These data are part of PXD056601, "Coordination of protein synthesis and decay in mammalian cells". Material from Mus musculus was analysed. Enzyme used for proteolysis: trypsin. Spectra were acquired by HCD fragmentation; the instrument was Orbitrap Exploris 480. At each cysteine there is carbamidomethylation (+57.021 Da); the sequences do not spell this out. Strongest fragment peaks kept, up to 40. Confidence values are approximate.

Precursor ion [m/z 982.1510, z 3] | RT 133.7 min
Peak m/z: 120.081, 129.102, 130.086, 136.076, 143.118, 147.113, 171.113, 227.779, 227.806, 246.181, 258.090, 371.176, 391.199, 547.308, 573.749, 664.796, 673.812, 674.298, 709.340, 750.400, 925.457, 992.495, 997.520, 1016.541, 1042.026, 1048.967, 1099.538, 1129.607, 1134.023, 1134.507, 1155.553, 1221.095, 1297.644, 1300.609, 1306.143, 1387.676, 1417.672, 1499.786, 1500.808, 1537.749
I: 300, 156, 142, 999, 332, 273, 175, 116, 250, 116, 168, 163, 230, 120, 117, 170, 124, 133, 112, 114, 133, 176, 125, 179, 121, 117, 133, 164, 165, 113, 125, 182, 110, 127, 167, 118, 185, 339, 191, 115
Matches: not identified
Precursor neutral mass: 2943.431 Da